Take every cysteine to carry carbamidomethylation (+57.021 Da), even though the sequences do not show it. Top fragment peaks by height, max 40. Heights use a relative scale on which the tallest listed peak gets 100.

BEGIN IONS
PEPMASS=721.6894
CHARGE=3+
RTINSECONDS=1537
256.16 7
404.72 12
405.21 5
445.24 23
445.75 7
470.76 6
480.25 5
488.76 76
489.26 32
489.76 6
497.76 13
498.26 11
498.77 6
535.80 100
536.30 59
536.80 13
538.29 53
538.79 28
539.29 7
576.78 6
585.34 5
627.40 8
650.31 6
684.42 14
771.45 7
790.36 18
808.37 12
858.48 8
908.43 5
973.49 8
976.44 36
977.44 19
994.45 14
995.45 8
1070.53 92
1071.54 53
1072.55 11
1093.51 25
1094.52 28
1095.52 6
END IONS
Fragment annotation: 627.40 (y5), 684.42 (y6 +G), 771.45 (y7 +S), 858.48 (y8 +S), 973.49 (y9 +D), 1070.53 (y10 +P), 535.80 (y10++), 585.34 (y11++ +V), 536.30 (b4), 650.31 (b5 +N), 808.37 (b7 +AS), 404.72 (b7++), 994.45 (b9 +VS), 497.76 (b9++), 1093.51 (b10 +V), 790.36 (b7-H2O), 445.24 (b8-H2O++), 976.44 (b9-H2O), 538.29 (b10-H2O++), 995.45 (b9 isotope), 1071.54 (y10 isotope)
Plausible peptides:
  RTDYNASVSVPDSSGPERIL: high, 99%
PTMs: none; Molecular formula: C91H147N27O34; Calculated monoisotopic mass: 2162.0604 Da; Mass error: -6.5 ppm; Share of listed intensity explained: 67%; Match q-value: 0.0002; Source protein: Heterogeneous nuclear ribonucleoprotein K (HNRNPK, P61978); Organism: Homo sapiens; Neutral mass: 2162.046 Da; Order not fixed by the main ion series: R1-Y4, A6-S7, V8-S9, P16-L20

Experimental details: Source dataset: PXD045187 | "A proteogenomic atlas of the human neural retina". Organism(s): Homo sapiens. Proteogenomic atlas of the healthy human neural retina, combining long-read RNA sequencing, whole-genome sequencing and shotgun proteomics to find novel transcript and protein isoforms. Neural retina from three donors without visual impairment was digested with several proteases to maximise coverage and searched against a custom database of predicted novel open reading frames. Conditions of this sample: material: neural retina; clinical group: healthy (no visual impairment). The peptides result from digestion with chymotrypsin. Data were collected on timsTOF Pro 2. Fragment m/z values are accurate only to about 0.5.